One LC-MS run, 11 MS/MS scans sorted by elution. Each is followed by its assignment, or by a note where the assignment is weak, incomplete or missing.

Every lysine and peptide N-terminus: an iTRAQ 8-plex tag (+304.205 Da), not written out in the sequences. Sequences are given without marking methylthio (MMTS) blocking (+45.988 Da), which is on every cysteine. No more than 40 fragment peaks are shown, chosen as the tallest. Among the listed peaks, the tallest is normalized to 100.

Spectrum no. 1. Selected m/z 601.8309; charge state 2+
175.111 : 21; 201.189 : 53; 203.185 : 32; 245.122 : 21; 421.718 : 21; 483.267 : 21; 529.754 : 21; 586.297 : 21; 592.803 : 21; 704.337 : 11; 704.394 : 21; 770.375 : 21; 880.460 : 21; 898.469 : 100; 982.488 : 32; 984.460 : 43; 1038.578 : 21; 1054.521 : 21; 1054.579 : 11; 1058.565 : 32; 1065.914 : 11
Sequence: unknown

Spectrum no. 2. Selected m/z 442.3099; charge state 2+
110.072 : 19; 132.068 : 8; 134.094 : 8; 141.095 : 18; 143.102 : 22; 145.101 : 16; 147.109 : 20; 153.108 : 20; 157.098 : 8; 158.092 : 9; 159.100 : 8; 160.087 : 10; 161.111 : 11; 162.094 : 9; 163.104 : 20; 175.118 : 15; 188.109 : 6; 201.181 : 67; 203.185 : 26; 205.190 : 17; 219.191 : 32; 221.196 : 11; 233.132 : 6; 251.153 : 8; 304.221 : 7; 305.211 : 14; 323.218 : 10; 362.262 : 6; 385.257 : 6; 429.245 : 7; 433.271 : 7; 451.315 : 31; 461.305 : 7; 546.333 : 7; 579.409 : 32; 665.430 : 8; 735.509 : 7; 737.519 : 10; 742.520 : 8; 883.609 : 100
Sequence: no confident match

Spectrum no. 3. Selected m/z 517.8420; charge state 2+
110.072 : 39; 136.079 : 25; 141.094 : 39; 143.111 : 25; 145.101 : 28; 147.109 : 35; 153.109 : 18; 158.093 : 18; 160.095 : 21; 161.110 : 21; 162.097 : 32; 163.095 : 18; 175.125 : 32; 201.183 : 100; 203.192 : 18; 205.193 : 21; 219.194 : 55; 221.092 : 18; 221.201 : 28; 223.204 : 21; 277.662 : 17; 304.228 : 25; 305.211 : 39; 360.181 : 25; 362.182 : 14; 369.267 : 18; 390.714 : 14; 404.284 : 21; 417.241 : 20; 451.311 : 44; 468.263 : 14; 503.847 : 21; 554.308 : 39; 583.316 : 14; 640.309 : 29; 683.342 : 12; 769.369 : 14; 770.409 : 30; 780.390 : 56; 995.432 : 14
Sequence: no reliable match

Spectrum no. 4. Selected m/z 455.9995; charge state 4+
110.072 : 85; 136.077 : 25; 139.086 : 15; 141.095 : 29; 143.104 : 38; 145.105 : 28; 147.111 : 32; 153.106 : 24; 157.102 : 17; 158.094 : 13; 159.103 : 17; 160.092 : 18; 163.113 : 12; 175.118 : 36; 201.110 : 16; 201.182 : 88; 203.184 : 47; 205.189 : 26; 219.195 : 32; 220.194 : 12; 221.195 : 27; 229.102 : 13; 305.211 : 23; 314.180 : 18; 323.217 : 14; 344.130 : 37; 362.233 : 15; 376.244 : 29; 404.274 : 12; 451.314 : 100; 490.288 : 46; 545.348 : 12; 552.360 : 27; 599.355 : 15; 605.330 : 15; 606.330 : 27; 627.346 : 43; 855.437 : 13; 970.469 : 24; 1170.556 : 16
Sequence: ANHPMDAEVTK
Probability correct: 0.99
Intensity explained: 37% | Taxon: Homo sapiens | Residues whose order the peaks leave open: P4-M5, A7-V9
Peaks accounted for: 110.072 -> imm. H | 305.211 -> cleaved tag | 314.180 -> b3++ | 376.244 -> b1 | 451.314 -> y1 | 490.288 -> b2 | 552.360 -> y2 | 599.355 -> a3 | 627.346 -> b3 | 855.437 -> b5 | 970.469 -> b6

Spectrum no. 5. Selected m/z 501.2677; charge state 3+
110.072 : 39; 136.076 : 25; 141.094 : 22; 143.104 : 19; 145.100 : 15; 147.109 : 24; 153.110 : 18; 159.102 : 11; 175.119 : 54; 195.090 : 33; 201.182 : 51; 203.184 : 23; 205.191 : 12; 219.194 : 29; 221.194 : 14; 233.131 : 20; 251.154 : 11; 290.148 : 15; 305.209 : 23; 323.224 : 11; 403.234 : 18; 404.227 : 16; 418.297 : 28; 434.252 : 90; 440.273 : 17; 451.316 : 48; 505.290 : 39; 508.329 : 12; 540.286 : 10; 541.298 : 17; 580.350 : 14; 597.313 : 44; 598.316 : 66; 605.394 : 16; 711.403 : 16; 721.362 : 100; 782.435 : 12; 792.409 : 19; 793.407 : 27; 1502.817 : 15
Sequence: EATDAIGHLDR
Probability correct: 0.99
Intensity explained: 39% | Taxon: Homo sapiens | Residues whose order the peaks leave open: T3-D4
Peaks accounted for: 110.072 -> imm. H | 175.119 -> y1 | 290.148 -> y2 | 403.234 -> y3 | 434.252 -> b1 | 505.290 -> b2 | 540.286 -> y4 | 597.313 -> y5 | 721.362 -> b4 | 792.409 -> b5

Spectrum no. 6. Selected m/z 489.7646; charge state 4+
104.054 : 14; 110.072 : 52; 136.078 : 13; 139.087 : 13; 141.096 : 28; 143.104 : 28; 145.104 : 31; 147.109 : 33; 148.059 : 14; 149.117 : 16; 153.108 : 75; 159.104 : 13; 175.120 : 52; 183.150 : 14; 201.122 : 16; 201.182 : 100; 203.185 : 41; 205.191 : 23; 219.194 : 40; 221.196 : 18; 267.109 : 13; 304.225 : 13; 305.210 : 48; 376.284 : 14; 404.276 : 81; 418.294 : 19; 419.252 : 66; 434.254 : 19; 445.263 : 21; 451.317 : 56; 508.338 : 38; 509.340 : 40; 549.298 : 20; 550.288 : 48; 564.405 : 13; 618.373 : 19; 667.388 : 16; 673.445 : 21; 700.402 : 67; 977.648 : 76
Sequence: NMQNVEHVPLSLDR
Probability correct: 0.90
Intensity explained: 26% | Taxon: Homo sapiens | Residues whose order the peaks leave open: Q3-V8, P9-D13
Peaks accounted for: 104.054 -> imm. M | 110.072 -> imm. H | 175.120 -> y1 | 305.210 -> cleaved tag | 419.252 -> b1 | 550.288 -> b2 | 700.402 -> y6

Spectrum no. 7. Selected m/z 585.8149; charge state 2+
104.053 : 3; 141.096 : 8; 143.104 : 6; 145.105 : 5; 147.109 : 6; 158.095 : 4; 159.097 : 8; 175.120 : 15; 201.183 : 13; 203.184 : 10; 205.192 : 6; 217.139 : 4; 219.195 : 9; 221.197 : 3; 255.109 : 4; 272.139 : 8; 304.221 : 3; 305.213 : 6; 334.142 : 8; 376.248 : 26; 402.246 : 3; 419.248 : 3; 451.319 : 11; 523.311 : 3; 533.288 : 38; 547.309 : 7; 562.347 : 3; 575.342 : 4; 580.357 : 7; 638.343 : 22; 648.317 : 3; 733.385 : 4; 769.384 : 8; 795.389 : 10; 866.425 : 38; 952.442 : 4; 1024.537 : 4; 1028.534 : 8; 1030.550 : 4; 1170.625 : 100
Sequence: AFDMINR
Probability correct: 0.99
Intensity explained: 57% | Taxon: Homo sapiens | Residues whose order the peaks leave open: I5-N6
Peaks accounted for: 104.053 -> imm. M | 158.095 -> y1-NH3 | 175.120 -> y1 | 272.139 -> y2-NH3 | 305.213 -> cleaved tag | 376.248 -> b1 | 402.246 -> y3 | 523.311 -> b2 | 533.288 -> y4 | 638.343 -> b3 | 648.317 -> y5 | 769.384 -> b4 | 795.389 -> y6 | 1170.625 -> p

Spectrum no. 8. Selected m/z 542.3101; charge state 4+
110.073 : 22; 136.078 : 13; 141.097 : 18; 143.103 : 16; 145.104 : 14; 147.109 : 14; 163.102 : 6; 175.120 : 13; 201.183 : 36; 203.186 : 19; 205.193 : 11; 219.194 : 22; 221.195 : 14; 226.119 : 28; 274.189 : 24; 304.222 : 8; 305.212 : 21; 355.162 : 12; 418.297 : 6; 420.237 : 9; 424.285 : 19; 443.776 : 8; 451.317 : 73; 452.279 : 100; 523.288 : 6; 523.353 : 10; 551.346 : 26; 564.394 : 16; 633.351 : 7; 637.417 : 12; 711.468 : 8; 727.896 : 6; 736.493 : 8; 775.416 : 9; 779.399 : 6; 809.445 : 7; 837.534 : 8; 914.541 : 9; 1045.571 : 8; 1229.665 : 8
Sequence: FVPQEMGVHTVSVK
Probability correct: 0.90
Intensity explained: 50% | Taxon: Homo sapiens | Residues whose order the peaks leave open: P3-H9, S12-V13
Peaks accounted for: 110.073 -> imm. H | 226.119 -> int(PQ) | 305.212 -> cleaved tag | 355.162 -> int(PQE) | 424.285 -> a1 | 451.317 -> y1 | 452.279 -> b1 | 523.353 -> a2 | 551.346 -> b2 | 637.417 -> y3 | 736.493 -> y4 | 837.534 -> y5

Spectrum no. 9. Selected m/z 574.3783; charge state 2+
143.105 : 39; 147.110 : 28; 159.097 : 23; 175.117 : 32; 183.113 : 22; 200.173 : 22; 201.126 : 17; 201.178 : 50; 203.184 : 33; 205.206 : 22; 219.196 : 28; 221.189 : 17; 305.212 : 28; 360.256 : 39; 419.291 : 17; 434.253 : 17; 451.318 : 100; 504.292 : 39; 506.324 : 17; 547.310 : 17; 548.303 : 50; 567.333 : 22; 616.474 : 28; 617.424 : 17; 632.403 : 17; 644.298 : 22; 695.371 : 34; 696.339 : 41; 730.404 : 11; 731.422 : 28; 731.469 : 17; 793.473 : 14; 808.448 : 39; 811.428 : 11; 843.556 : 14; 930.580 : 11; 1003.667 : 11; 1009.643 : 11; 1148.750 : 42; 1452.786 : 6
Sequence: unidentified

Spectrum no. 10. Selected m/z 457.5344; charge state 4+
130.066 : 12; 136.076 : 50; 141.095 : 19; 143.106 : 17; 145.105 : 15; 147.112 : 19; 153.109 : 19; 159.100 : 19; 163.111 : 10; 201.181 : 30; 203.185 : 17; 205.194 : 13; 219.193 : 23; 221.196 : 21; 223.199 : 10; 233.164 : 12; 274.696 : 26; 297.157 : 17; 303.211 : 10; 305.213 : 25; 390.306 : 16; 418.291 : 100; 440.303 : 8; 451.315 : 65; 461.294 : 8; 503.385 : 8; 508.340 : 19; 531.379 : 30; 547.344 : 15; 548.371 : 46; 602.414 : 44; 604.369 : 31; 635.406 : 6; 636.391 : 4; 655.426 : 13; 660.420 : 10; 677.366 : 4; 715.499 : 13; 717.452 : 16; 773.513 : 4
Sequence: LLALNSLYSPK
Probability correct: 0.99
Intensity explained: 48% | Taxon: Homo sapiens | Residues whose order the peaks leave open: N5-Y8
Peaks accounted for: 136.076 -> imm. Y | 305.213 -> cleaved tag | 390.306 -> a1 | 418.291 -> b1 | 451.315 -> y1 | 503.385 -> a2 | 531.379 -> b2 | 548.371 -> y2 | 602.414 -> b3 | 635.406 -> y3 | 715.499 -> b4

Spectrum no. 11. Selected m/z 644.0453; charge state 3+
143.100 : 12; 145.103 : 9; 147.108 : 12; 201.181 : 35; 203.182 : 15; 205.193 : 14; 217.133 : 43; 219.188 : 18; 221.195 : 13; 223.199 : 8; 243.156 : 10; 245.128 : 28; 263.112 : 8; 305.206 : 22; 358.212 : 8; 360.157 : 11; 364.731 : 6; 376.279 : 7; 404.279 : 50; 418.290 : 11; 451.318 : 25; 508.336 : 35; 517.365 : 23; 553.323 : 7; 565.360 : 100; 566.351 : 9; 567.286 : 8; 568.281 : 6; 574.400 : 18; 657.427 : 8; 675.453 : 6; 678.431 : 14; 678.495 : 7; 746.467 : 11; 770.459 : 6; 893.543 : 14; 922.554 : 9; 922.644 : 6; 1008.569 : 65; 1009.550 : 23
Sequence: VLGTAFDPFLGGK
Probability correct: 0.99
Intensity explained: 58% | Taxon: Homo sapiens | Residues whose order the peaks leave open: G3-A5, P8-L10
Peaks accounted for: 217.133 -> int(PF-CO) | 245.128 -> int(PF) | 358.212 -> int(PFL) | 360.157 -> int(FDP) | 404.279 -> b1 | 451.318 -> y1 | 508.336 -> y2 | 517.365 -> b2 | 565.360 -> y3 | 657.427 -> b4-H2O | 746.467 -> b5 | 893.543 -> b6 | 922.554 -> y6 | 1008.569 -> b7

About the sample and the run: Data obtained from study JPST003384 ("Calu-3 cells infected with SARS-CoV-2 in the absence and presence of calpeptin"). This one is from Homo sapiens. Proteins were proteolysed with trypsin. Spectra from TripleTOF 5600.